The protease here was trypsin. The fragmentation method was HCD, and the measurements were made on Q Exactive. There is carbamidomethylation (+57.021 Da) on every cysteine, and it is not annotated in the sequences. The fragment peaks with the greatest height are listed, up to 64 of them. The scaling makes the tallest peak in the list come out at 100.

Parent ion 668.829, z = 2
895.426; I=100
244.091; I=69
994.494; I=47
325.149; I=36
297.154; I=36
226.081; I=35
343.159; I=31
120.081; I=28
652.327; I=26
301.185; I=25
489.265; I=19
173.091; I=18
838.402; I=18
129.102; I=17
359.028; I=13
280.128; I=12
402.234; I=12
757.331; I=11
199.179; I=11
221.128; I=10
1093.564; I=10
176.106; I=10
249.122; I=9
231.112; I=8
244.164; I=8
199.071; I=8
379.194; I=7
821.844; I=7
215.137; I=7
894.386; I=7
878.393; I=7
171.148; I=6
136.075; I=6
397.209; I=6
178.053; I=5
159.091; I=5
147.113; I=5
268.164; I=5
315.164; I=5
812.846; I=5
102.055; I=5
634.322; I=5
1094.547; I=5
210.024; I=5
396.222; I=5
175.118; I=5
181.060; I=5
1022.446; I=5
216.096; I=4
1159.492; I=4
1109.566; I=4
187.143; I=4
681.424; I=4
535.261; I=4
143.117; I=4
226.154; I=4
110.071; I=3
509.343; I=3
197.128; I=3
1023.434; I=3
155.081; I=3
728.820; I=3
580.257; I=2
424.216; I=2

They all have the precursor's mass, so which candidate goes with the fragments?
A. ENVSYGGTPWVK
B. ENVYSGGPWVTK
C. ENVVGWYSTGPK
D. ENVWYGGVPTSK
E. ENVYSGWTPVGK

Best fit: C

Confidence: near certain, 99%
Fragment assignments:
mz,ion
895.426,y8
244.091,b2
994.494,y9
325.149,b3-H2O
226.081,b2-H2O
343.159,b3
652.327,y6
301.185,y3
489.265,y5
838.402,y7
129.102,y1-H2O
402.234,y4
1093.564,y10
244.164,y2
878.393,y8-NH3
136.075,immonium Y
159.091,immonium W
147.113,y1
315.164,a3
102.055,a1
634.322,y6-H2O
216.096,a2
226.154,y2-H2O
155.081,GP internal
424.216,b4-H2O